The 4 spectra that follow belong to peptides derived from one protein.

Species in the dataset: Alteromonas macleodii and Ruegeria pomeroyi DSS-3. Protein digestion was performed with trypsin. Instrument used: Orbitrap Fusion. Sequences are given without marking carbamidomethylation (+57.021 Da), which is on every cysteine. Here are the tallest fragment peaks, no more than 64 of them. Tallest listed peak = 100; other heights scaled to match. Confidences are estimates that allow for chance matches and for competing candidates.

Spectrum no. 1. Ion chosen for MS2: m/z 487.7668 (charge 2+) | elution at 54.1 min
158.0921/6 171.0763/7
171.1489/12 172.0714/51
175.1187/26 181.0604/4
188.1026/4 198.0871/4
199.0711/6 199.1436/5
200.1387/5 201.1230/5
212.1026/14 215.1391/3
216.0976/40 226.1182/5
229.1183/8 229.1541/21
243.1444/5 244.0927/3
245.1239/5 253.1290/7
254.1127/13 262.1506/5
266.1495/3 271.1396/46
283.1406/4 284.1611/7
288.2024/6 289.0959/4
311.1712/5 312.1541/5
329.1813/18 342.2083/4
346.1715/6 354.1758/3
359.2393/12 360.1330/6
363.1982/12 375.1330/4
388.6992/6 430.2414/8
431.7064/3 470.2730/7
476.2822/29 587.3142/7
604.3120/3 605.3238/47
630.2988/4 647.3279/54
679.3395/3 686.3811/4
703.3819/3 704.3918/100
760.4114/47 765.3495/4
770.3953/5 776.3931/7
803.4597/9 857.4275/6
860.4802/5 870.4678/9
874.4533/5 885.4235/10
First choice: NGVVELTSR (0.99)
Peak labels:
175.1187 → y(1)
262.1506 → y(2)
363.1982 → y(3)
476.2822 → y(4)
605.3238 → y(5)
704.3918 → y(6)
803.4597 → y(7)
860.4802 → y(8)
172.0714 → b(2)
271.1396 → b(3)
158.0921 → y(1)-NH3
245.1239 → y(2)-NH3
346.1715 → y(3)-NH3
587.3142 → y(5)-H2O
686.3811 → y(6)-H2O
253.1290 → b(3)-H2O
254.1127 → b(3)-NH3
243.1444 → a(3)
171.1489 → internal VV-CO
199.1436 → internal VV
201.1230 → internal VE-CO
215.1391 → internal LT
229.1183 → internal VE
Another precursor seems to contribute: TNLCQAIR, 2+, precursor 488.26. Ions: b(2) 216.0976, y(2) 288.2024, b(3) 329.1813, y(3) 359.2393, y(5) 647.3279, y(6) 760.4114, y(7) 874.4533

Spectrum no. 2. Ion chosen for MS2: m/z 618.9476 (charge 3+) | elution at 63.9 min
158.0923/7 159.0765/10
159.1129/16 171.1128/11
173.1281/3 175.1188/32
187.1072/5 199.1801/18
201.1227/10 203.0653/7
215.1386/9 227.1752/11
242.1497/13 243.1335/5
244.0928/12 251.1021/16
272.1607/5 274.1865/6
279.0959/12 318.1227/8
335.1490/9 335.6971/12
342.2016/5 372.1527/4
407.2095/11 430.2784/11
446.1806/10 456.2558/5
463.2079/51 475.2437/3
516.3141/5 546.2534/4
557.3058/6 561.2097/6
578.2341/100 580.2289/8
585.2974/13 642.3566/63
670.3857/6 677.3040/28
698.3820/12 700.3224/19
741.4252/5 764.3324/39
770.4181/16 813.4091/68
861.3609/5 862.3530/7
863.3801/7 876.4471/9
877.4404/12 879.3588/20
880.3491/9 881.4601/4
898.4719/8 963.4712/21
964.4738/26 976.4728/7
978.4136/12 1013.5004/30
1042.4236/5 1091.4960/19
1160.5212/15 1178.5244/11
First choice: LGEREIDYDSVDQCR (0.99)
Peak labels:
175.1188 → y(1)
335.1490 → y(2)
463.2079 → y(3)
578.2341 → y(4)
677.3040 → y(5)
764.3324 → y(6)
879.3588 → y(7)
1042.4236 → y(8)
171.1128 → b(2)
456.2558 → b(4)
585.2974 → b(5)
698.3820 → b(6)
813.4091 → b(7)
407.2095 → b(7)^2+
976.4728 → b(8)
1091.4960 → b(9)
546.2534 → b(9)^2+
1178.5244 → b(10)
158.0923 → y(1)-NH3
318.1227 → y(2)-NH3
446.1806 → y(3)-NH3
561.2097 → y(4)-NH3
1160.5212 → b(10)-H2O
272.1607 → a(3)
557.3058 → a(5)
670.3857 → a(6)
159.1129 → internal SV-CO
187.1072 → internal SV
203.0653 → internal DS
215.1386 → internal EI-CO
243.1335 → internal EI
244.0928 → internal DQ
251.1021 → internal DY-CO
279.0959 → internal DY

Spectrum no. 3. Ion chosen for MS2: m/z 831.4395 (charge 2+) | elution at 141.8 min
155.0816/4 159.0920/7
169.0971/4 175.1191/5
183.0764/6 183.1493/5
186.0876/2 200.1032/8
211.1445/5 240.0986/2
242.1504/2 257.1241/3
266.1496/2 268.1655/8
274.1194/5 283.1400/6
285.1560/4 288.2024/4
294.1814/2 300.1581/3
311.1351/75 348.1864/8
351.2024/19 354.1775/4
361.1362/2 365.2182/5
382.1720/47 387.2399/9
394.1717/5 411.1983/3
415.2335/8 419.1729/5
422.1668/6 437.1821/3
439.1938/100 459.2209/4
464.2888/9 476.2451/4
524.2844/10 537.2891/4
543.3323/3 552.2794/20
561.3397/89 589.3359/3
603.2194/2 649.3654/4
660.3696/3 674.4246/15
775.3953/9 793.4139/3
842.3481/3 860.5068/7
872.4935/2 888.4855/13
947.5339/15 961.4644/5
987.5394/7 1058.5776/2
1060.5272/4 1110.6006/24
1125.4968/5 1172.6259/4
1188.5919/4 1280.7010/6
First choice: [Gln->pyro-Glu]-QAQAGIYSWLPLGFK (0.99)
Peak labels:
294.1814 → y(2)
351.2024 → y(3)
464.2888 → y(4)
561.3397 → y(5)
674.4246 → y(6)
860.5068 → y(7)
947.5339 → y(8)
1110.6006 → y(9)
1280.7010 → y(11)
183.0764 → b(2)
311.1351 → b(3)
382.1720 → b(4)
439.1938 → b(5)
552.2794 → b(6)
422.1668 → b(5)-NH3
155.0816 → a(2)
283.1400 → a(3)
354.1775 → a(4)
411.1983 → a(5)
524.2844 → a(6)
183.1493 → internal LP-CO
200.1032 → internal AQ
211.1445 → internal LP
242.1504 → internal AGI
257.1241 → internal QAG
268.1655 → internal PLG
274.1194 → internal SW
415.2335 → internal PLGF
419.1729 → internal YSW-H2O
437.1821 → internal YSW
159.0920 → immonium W
Another precursor seems to contribute: GCGEAGAIGSPPAVVNAVIDALQSGGK, 3+, precursor 832.42. Ions: y(4) 348.1864, y(5) 476.2451, b(7) 603.2194, y(7) 660.3696, y(8) 775.3953, y(11) 1058.5776, b(13) 1125.4968, y(12) 1172.6259

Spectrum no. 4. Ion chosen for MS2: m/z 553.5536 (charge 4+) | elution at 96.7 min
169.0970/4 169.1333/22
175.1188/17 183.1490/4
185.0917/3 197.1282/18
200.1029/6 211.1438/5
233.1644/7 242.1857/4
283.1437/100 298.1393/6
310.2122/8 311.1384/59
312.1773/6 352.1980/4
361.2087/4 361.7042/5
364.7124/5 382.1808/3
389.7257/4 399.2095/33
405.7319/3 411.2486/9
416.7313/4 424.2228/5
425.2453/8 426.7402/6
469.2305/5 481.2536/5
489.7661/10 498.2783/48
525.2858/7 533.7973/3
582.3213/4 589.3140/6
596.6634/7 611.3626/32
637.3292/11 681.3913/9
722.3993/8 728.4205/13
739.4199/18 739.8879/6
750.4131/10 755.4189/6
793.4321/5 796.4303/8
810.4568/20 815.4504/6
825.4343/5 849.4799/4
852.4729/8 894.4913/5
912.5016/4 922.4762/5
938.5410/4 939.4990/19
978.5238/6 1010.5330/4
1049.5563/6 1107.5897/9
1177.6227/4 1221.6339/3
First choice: YFLPVLKENPAEAQIVSHR (0.99)
Peak labels:
175.1188 → y(1)
312.1773 → y(2)
399.2095 → y(3)
498.2783 → y(4)
611.3626 → y(5)
739.4199 → y(6)
810.4568 → y(7)
405.7319 → y(7)^2+
939.4990 → y(8)
1010.5330 → y(9)
1107.5897 → y(10)
1221.6339 → y(11)
739.8879 → y(13)^2+
796.4303 → y(14)^2+
894.4913 → y(16)^2+
596.6634 → y(16)^3+
311.1384 → b(2)
424.2228 → b(3)
382.1808 → y(3)-NH3
481.2536 → y(4)-NH3
722.3993 → y(6)-NH3
361.2087 → y(6)-H2O^2+
361.7042 → y(6)-NH3^2+
793.4321 → y(7)-NH3
922.4762 → y(8)-NH3
283.1437 → a(2)
169.0970 → internal PA
169.1333 → internal PV-CO
183.1490 → internal LP-CO
197.1282 → internal PV
200.1029 → internal AQ
211.1438 → internal LP
242.1857 → internal LK
298.1393 → internal PAE
310.2122 → internal LPV
681.3913 → internal PVLKEN

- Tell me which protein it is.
  Proline--tRNA ligase (proS, Q5LUD3, Ruegeria pomeroyi).

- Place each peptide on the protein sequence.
  YFLPVLKENPAEAQIVSHR (6-24), QAQAGIYSWLPLGFK (34-48), LGEREIDYDSVDQCR (232-246), NGVVELTSR (413-421).

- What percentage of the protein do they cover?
  A total of 58 of 464 residues (12%).